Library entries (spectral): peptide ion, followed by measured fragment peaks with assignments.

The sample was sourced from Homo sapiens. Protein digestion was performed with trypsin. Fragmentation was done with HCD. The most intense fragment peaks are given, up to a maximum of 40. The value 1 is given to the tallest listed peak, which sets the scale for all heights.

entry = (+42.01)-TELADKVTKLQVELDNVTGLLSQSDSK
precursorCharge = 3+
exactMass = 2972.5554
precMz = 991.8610
mass  abundance  assignment
101.071  0.19  imm. Q
112.076  0.16
120.081  0.26
129.102  0.18  y1-H2O
143.118  0.19
147.113  0.14  y1
175.119  0.15
201.123  0.20  int. VT
229.118  0.23  int. VE
231.097  0.28
234.144  0.24  y2
242.149  0.21  int. LQ
436.203  0.35  y4
505.780  0.17  b9-H2O++
513.279  0.16
514.784  0.20  b9++
523.286  0.16
564.257  0.12  y5
579.839  0.12
635.355  0.42  b11++
651.293  0.69  y6
684.888  0.35  b12++
749.408  0.14  b13++
764.376  0.37  y7
771.428  0.16
872.469  0.15
934.484  0.48  y9
970.019  0.35  b17++
993.497  0.17
1028.561  0.38  b9
1035.529  1.00  y10
1134.589  0.13  y11
1141.648  0.29  b10
1163.590  0.13
1248.642  0.15  y12
1269.706  0.24  b11
1363.671  0.21  y13
1368.765  0.20  b12
1369.787  0.13
1476.743  0.13  y14
END
Probability correct: 90%
Lower-ranked matches: TELADKVTK(+42.01)LQVELDNVTGLLSQSDSK - 10%